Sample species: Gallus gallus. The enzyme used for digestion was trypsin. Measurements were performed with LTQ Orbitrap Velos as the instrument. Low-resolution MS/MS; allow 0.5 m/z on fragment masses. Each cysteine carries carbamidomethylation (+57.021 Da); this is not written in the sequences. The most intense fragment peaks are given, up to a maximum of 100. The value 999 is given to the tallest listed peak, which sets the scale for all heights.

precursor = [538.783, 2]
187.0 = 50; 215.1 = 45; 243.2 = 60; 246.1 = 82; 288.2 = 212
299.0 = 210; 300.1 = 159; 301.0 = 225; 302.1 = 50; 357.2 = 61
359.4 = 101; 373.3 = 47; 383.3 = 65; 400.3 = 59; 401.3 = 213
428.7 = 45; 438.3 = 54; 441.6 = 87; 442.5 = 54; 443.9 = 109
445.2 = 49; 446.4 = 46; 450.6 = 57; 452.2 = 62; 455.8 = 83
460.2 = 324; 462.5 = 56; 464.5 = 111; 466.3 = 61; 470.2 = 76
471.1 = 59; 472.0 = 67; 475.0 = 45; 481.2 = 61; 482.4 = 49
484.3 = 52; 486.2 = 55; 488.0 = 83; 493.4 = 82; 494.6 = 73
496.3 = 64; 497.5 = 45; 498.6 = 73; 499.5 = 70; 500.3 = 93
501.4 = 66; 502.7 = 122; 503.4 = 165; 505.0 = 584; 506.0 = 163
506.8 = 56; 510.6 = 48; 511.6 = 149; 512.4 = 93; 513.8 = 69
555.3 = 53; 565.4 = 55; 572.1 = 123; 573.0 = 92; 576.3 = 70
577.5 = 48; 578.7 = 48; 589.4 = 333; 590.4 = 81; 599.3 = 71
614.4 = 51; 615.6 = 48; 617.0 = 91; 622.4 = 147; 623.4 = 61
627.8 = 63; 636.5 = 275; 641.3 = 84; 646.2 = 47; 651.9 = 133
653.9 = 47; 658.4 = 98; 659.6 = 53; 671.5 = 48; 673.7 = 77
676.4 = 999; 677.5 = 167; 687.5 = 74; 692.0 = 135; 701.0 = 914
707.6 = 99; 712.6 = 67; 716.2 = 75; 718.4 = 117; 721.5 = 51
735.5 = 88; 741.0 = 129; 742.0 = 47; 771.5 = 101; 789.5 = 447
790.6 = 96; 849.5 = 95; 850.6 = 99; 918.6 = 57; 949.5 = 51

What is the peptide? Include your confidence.
#1 TGELSETIAR - 0.99

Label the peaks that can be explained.
ion	m/z
y2	246.1
b3	288.2
y3	359.4
a4	373.3
b4-H2O	383.3
b4	401.3
y4 or y8(2+)	460.2
y5	589.4
y5 iso1	590.4
b6-H2O	599.3
y6-H2O	658.4
y6-H2O iso1	659.6
y6	676.4
y6 iso1	677.5
b7	718.4
y7-H2O	771.5
y7	789.5
y7 iso1	790.6
y8	918.6

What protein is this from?
Sperm associated antigen 17 (SPAG17, A0A8V0ZU97), residues 1504 to 1513.

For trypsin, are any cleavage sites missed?
No missed sites.

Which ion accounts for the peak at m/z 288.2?
The ion b3 accounts for m/z 288.2: the first 3 residues (TGE), charge 1+.